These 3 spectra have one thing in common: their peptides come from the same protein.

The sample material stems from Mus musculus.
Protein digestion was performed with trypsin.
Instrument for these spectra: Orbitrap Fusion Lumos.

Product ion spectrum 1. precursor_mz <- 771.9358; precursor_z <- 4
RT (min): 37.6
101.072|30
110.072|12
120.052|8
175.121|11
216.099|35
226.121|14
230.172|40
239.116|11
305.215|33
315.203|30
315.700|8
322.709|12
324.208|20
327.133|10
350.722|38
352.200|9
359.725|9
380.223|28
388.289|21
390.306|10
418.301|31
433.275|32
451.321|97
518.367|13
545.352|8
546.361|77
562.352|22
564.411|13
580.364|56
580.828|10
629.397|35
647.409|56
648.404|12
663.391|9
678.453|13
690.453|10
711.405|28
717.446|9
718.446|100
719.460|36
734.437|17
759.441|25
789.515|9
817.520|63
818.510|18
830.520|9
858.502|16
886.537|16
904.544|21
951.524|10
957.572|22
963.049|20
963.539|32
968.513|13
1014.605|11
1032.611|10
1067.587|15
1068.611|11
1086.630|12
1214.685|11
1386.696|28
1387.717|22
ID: [TMTpro]-LQTAVSQQPNK[TMTpro]DVVEQMEK[TMTpro]
Reliability: 99%
Assigned peaks: 451.32 y1 | 580.36 y2 | 711.41 y3 | 968.51 y5 | 1067.59 y6 | 963.05 y11²⁺ | 418.30 b1 | 546.36 b2 | 647.41 b3 | 718.45 b4 | 817.52 b5 | 904.54 b6 | 1032.61 b7 | 562.35 y2-H2O | 629.40 b3-H2O | 886.54 b6-H2O | 1014.61 b7-H2O | 951.52 b12-NH3²⁺ | 390.31 a1 | 518.37 a2 | 690.45 a4 | 789.52 a5 | 216.10 int(SQ) | 226.12 int(QP) | 759.44 int(PNK[TMTpro]D) | 858.50 int(PNK[TMTpro]DV) | 957.57 int(PNK[TMTpro]DVV) | 101.07 immonium Q | 305.22 cleaved tag

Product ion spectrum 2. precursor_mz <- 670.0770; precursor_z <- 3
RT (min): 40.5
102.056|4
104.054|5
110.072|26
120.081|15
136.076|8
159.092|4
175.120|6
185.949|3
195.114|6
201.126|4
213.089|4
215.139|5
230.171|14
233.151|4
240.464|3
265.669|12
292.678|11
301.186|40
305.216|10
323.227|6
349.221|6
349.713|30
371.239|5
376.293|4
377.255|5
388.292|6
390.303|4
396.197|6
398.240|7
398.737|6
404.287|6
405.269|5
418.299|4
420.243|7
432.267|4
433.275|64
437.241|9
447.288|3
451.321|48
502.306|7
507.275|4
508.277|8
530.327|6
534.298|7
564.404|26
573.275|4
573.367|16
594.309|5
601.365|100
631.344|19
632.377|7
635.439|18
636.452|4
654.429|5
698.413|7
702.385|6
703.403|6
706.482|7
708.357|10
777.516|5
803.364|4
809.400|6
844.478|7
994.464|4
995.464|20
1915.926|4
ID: [TMTpro]-QPAPPPPLEAAALK[TMTpro]
Reliability: 99%
Assigned peaks: 451.32 y1 | 564.40 y2 | 635.44 y3 | 706.48 y4 | 777.52 y5 | 433.28 b1 | 530.33 b2 | 601.37 b3 | 698.41 b4 | 573.37 a3 | 195.11 int(PP) | 437.24 int(PPLE) | 502.31 int(PPPPL) | 508.28 int(PPLEA) | 631.34 int(PPPPLE) | 102.06 immonium E | 305.22 cleaved tag

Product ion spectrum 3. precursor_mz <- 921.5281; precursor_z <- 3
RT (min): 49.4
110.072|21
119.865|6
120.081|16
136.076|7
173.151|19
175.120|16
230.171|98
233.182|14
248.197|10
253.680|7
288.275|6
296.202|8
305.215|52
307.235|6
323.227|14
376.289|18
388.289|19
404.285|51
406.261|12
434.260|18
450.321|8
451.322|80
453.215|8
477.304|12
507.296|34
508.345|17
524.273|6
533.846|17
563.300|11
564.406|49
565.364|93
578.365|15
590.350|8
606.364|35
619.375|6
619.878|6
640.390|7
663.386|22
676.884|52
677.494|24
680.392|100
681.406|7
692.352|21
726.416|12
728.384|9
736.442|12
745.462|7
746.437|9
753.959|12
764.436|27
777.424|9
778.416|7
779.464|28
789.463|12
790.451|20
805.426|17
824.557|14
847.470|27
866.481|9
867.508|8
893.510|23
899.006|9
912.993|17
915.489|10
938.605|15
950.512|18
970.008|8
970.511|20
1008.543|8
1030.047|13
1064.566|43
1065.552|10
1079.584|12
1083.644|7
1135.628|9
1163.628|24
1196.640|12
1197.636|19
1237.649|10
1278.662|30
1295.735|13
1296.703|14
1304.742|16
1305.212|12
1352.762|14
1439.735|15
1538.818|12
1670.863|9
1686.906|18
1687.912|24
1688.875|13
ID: [TMTpro]-EEELK[TMTpro]DVQNMNFLLK[TMTpro]
Reliability: 99%
Assigned peaks: 451.32 y1 | 564.41 y2 | 677.49 y3 | 824.56 y4 | 938.61 y5 | 434.26 b1 | 563.30 b2 | 692.35 b3 | 805.43 b4 | 619.38 b5²⁺ | 1352.76 b6 | 676.88 b6²⁺ | 726.42 b7²⁺ | 790.45 b8²⁺ | 847.47 b9²⁺ | 912.99 b10²⁺ | 970.01 b11²⁺ | 406.26 a1 | 120.08 immonium F | 305.22 cleaved tag | 619.88 b5²⁺ isotope

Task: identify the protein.
Kinectin (Ktn1, Q61595).

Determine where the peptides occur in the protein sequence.
QPAPPPPLEAAALK (151-164), EEELKDVQNMNFLLK (637-651), LQTAVSQQPNKDVVEQMEK (720-738).

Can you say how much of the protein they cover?
48 of 1327 residues covered (4%).